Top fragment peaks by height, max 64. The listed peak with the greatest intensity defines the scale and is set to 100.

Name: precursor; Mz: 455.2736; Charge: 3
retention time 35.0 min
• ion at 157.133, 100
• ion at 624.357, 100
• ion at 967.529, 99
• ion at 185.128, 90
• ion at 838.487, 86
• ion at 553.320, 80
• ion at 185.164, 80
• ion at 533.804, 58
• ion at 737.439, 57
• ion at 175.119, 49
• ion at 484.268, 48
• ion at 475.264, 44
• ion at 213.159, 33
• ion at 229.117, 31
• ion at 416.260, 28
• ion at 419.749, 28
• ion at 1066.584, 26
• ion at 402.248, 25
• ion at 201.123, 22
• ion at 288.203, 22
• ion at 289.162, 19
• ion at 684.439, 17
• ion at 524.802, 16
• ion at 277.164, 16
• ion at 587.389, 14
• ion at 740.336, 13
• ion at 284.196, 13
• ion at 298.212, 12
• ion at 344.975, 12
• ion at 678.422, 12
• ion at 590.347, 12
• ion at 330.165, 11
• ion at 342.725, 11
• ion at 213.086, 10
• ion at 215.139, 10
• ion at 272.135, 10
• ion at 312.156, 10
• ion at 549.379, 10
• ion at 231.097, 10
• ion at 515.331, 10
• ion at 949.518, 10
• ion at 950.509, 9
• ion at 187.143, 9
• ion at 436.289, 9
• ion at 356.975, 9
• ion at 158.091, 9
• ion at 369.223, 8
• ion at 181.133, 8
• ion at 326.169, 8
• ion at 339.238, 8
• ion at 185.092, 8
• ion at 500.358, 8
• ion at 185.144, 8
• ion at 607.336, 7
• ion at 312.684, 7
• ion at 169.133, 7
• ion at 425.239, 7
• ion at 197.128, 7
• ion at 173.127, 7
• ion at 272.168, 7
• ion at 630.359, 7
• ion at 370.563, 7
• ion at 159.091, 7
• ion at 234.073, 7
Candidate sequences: {"LALVETLAHQIR": "confident"}
Modified residues: none
Elemental formula: C61H106N18O17
Calculated monoisotopic mass: 1362.7983 Da
Share of listed intensity explained: 81%
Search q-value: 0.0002
Order not shown by the fragments: L1-A2
Annotation:
175.119  y1
288.203  y2
416.260  y3
553.320  y4
277.164  y4++
624.357  y5
312.684  y5++
737.439  y6
369.223  y6++
838.487  y7
419.749  y7++
967.529  y8
484.268  y8++
533.804  y9++
590.347  y10++
185.128  b2
298.212  b3
158.091  y1-NH3
607.336  y5-NH3
949.518  y8-H2O
950.509  y8-NH3
475.264  y8-H2O++
524.802  y9-H2O++
157.133  a2
185.164  internal LV-CO
187.143  internal TL-CO
197.128  internal TL-H2O
201.123  internal VE-CO
213.086  internal ET-H2O
213.159  internal LV
215.139  internal TL
229.117  internal VE
231.097  internal ET
284.196  internal ALV
312.156  internal VET-H2O
330.165  internal VET

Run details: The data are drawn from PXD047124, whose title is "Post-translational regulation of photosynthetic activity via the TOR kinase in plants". The sample was taken from Nicotiana benthamiana. Recorded for this sample: material: leaf; treatment: biotin labelling; time: 2 h; extract: streptavidin enrichment of biotinylated proteins. The sample was digested using trypsin. The mass spectrometer used was Q Exactive, with HCD as the fragmentation method.